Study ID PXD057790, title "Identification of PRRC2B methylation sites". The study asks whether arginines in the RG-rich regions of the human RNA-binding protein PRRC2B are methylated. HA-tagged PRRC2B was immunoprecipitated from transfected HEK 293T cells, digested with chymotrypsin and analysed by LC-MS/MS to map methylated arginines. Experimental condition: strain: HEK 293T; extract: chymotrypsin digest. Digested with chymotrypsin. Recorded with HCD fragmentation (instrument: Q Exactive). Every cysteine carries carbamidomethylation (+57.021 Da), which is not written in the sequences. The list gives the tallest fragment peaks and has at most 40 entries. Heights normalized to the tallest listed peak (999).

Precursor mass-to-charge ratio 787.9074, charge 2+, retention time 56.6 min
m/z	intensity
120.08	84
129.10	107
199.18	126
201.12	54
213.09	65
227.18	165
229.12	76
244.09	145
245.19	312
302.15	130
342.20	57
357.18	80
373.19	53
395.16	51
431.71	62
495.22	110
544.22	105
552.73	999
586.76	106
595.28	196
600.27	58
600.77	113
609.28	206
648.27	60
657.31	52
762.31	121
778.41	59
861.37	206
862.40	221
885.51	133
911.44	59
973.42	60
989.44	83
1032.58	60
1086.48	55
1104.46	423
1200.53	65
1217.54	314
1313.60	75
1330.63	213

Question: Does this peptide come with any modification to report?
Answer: None to report.

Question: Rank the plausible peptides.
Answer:
* MGDKSENVQDLLLL (very strong, 99%)

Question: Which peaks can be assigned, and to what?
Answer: 245.19 y2, 648.27 b6, 762.31 b7, 861.37 b8, 989.44 b9, 495.22 b9++, 1104.46 b10, 552.73 b10++, 1217.54 b11, 609.28 b11++, 1330.63 b12, 227.18 y2-H2O, 544.22 b10-NH3++, 600.27 b11-H2O++, 600.77 b11-NH3++, 1313.60 b12-NH3, 657.31 b12-NH3++, 201.12 internal DL-CO, 229.12 internal DL, 244.09 internal EN, 342.20 internal DLL, 357.18 internal QDL

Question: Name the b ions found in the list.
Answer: b6, b7, b8, b9, b10, b11 and b12.

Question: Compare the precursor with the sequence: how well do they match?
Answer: Calculated m/z 787.9084 implies an error of -1.2 ppm.